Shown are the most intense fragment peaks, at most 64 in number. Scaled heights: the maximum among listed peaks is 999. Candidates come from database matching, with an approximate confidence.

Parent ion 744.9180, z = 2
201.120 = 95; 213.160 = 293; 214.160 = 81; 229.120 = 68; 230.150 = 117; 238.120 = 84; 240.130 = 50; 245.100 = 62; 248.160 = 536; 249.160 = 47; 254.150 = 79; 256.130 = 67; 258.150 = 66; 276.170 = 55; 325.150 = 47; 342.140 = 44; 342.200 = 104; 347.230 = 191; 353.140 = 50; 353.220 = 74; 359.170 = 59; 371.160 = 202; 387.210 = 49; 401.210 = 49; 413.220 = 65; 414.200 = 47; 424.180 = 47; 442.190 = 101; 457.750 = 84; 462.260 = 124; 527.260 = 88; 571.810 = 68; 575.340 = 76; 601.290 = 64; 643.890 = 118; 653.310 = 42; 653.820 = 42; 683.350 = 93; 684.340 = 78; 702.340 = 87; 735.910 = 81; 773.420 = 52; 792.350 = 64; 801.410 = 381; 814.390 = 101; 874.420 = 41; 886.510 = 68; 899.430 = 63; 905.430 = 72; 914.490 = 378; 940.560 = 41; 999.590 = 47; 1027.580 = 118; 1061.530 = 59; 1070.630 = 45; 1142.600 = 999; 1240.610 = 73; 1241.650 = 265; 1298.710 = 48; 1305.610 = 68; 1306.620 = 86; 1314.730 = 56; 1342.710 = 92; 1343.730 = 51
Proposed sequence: SDRLETVILDVTK (0.99)
Formula: C64H113N17O23
Calculated monoisotopic mass: 1487.8195 Da
Error: +1.3 ppm
Bond coverage: 10 of 12
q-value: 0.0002
Peptide ends: one end was not made by the enzyme
Order taken from the database: S1-D2, L4-E5
Peaks accounted for:
201.120 = 95 unassigned; 213.160 = 293 internal VI; 214.160 = 81 unassigned; 229.120 = 68 internal LD; 230.150 = 117 y2-18; 238.120 = 84 unassigned; 240.130 = 50 unassigned; 245.100 = 62 unassigned; 248.160 = 536 y2; 249.160 = 47 unassigned; 254.150 = 79 unassigned; 256.130 = 67 unassigned; 258.150 = 66 unassigned; 276.170 = 55 unassigned; 325.150 = 47 unassigned; 342.140 = 44 b3-17; 342.200 = 104 internal ILD; 347.230 = 191 y3; 353.140 = 50 unassigned; 353.220 = 74 unassigned; 359.170 = 59 b3; 371.160 = 202 unassigned; 387.210 = 49 unassigned; 401.210 = 49 b7^2+; 413.220 = 65 unassigned; 414.200 = 47 unassigned; 424.180 = 47 unassigned; 442.190 = 101 unassigned; 457.750 = 84 b8^2+; 462.260 = 124 y4; 527.260 = 88 unassigned; 571.810 = 68 b10^2+; 575.340 = 76 y5; 601.290 = 64 b5; 643.890 = 118 y11^2+; 653.310 = 42 unassigned; 653.820 = 42 unassigned; 683.350 = 93 unassigned; 684.340 = 78 b6-18; 702.340 = 87 b6; 735.910 = 81 p-18^2+; 773.420 = 52 a7; 792.350 = 64 unassigned; 801.410 = 381 b7; 814.390 = 101 unassigned; 874.420 = 41 unassigned; 886.510 = 68 unassigned; 899.430 = 63 unassigned; 905.430 = 72 unassigned; 914.490 = 378 b8; 940.560 = 41 unassigned; 999.590 = 47 y9-18; 1027.580 = 118 b9; 1061.530 = 59 unassigned; 1070.630 = 45 unassigned; 1142.600 = 999 b10; 1240.610 = 73 unassigned; 1241.650 = 265 b11; 1298.710 = 48 unassigned; 1305.610 = 68 unassigned; 1306.620 = 86 unassigned; 1314.730 = 56 a12; 1342.710 = 92 b12; 1343.730 = 51 unassigned

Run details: Biological source: Rattus norvegicus. Cleavage enzyme: trypsin. What were the spectra measured on? Q Exactive HF-X.